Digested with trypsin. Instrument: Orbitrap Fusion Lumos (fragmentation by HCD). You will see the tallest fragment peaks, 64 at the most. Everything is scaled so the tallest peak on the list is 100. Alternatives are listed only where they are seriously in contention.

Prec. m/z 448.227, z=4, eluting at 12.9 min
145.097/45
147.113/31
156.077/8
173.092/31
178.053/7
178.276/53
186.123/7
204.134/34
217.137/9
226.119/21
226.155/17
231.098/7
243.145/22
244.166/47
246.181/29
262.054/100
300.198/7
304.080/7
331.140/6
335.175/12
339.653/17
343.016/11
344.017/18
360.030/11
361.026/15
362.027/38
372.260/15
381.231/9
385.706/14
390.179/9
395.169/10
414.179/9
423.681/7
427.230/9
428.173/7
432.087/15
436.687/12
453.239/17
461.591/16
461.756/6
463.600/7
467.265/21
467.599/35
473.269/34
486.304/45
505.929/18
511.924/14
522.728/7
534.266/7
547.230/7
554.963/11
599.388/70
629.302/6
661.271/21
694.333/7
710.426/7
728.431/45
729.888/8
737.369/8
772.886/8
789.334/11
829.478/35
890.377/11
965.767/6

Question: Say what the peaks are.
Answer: y_1 147.113 | y_2 244.166 | y_3 372.260 | y_4 486.304 | y_5 599.388 | y_5²⁺ 300.198 | y_6 728.431 | y_7 829.478 | b_2 173.092 | y_2-H2O 226.155 | y_6-H2O 710.426 | b_9-H2O²⁺ 522.728 | a_2 145.097 | int(C(+57.02)TRE) 547.230

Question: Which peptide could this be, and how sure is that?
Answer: ATC(+57.02)TRENQTEINKPK
Confidence: 0.99
Other possibilities: -

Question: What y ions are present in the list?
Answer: y1, y2, y3, y4, y5, y6 and y7.